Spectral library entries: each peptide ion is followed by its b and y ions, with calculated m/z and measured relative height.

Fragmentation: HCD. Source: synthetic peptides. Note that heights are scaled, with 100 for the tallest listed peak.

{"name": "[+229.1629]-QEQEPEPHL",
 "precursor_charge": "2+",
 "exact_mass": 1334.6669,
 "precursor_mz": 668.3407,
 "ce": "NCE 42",
 "x": [269.161, 358.229, 366.214, 487.271, 592.309, 602.793, 615.330, 744.373, 841.425, 970.468, 1067.521],
 "rel": [68, 33, 43, 45, 5, 1, 50, 100, 15, 49, 1],
 "ann": ["y2", "b1", "y3", "b2", "y5", "b8++", "b3", "b4", "b5", "b6", "b7"]}

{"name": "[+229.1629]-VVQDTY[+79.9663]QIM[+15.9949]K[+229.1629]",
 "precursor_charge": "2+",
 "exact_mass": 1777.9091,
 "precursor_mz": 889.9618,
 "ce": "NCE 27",
 "x": [329.239, 376.276, 428.307, 523.311, 556.366, 636.395, 671.393, 725.846, 764.454, 772.440, 1007.483, 1015.470, 1108.531, 1143.528, 1223.558, 1256.613, 1351.617, 1403.648, 1450.685],
 "rel": [100, 53, 88, 28, 49, 13, 96, 4, 12, 12, 11, 9, 50, 17, 23, 25, 10, 15, 32],
 "ann": ["b1", "y1", "b2", "y2", "b3", "y3", "b4", "y9++", "y4", "b5", "y5", "b6", "y6", "b7", "y7", "b8", "y8", "b9", "y9"]}

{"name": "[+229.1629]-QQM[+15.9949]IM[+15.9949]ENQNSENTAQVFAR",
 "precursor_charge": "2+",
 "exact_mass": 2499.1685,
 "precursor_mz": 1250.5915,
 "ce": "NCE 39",
 "x": [175.119, 246.156, 358.229, 393.224, 486.287, 492.293, 620.352, 633.323, 691.389, 746.407, 792.436, 906.479, 1035.522, 1122.554, 1364.655, 1478.698, 1607.741],
 "rel": [38, 13, 100, 23, 81, 13, 13, 19, 18, 12, 11, 21, 8, 11, 5, 7, 4],
 "ann": ["y1", "y2", "b1", "y3", "b2", "y4", "y5", "b3", "y6", "b4", "y7", "y8", "y9", "y10", "y12", "y13", "y14"]}

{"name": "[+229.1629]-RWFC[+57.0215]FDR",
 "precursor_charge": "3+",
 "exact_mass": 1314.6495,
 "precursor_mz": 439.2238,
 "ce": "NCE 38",
 "x": [175.119, 193.639, 219.111, 286.679, 290.146, 299.126, 360.213, 386.271, 437.214, 440.228, 513.763, 571.276, 597.245, 719.419, 744.313, 930.393],
 "rel": [100, 17, 1, 3, 17, 1, 8, 12, 38, 19, 4, 24, 47, 2, 16, 7],
 "ann": ["y1", "b1++", "y3++", "b2++", "y2", "y4++", "b3++", "b1", "y3", "b4++", "b5++", "b6++", "y4", "b3", "y5", "y6"]}

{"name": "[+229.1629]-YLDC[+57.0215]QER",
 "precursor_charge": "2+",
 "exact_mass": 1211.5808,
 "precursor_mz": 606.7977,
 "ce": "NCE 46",
 "x": [175.119, 304.162, 393.234, 432.220, 506.318, 592.251, 621.345, 707.278, 781.375, 820.362, 909.434],
 "rel": [100, 11, 55, 6, 30, 60, 83, 6, 8, 9, 2],
 "ann": ["y1", "y2", "b1", "y3", "b2", "y4", "b3", "y5", "b4", "y6", "b5"]}